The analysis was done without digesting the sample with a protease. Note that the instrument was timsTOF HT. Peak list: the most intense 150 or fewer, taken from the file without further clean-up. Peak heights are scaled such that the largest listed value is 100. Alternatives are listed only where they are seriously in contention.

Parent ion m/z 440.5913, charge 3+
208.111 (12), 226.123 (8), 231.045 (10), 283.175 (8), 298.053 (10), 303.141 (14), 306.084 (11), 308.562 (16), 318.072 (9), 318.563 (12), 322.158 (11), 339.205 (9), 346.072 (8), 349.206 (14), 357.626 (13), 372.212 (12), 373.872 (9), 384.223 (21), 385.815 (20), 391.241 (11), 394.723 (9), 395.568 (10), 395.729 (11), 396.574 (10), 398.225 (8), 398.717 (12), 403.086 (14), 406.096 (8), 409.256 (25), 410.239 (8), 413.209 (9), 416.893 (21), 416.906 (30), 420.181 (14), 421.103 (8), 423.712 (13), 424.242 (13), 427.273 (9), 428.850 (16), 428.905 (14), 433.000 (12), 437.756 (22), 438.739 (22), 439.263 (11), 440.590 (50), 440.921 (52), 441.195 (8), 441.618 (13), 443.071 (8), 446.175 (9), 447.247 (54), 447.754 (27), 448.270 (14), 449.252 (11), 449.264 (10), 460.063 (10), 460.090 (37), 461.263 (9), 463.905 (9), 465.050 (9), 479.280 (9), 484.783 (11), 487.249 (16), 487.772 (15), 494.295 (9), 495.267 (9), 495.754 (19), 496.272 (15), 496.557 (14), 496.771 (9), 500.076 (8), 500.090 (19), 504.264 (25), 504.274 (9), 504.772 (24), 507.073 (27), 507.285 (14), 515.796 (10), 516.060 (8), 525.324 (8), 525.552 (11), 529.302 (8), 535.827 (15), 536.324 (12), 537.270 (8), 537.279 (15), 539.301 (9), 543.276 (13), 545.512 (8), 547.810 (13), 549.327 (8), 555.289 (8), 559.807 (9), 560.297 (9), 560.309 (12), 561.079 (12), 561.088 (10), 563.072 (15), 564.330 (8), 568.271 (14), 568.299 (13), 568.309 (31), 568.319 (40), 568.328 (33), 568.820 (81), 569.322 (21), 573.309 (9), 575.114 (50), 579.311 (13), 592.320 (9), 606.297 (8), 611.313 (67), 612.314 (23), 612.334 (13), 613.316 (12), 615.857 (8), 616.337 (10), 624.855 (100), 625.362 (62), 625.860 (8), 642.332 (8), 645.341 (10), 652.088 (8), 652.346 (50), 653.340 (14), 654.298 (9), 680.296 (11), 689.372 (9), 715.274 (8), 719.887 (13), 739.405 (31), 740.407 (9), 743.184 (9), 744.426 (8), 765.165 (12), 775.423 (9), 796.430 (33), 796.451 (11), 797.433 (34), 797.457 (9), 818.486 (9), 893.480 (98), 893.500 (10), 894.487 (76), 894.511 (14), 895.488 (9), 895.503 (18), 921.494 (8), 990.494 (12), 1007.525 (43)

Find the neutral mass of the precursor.
Neutral mass = 3 × (m/z − 1.00728) = 1318.752 Da.

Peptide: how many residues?
Number of residues: 12.

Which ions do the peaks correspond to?
624.855 (y11++), 893.480 (y8+), 894.487 (y8+ isotope), 611.313 (y5+), 625.362 (y11++ isotope), 447.247 (y8++), 1007.525 (y9+), 568.319 (y10++), 796.430 (y7+), 739.405 (y6+), 416.906 (y11+++), 504.264 (y9++), 409.256 (b4-H2O+), 612.314 (y5+ isotope), 495.754 (y9-NH3++), 507.285 (b5-NH3+), 613.316 (y5+ 2nd isotope), 990.494 (y9-NH3+), 398.717 (y7++), 616.337 (y11-NH3++), 689.372 (int(PGKYRS)), 740.407 (y6+ isotope), 495.267 (y9-H2O++), 895.488 (y8+ 2nd isotope), 559.807 (y10-NH3++), 283.175 (int(PGK)), 615.857 (y11-H2O++), 410.239 (b4-NH3+), 625.860 (y11++ 2nd isotope)

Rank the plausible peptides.
ALKNPGKYRSVS (90%)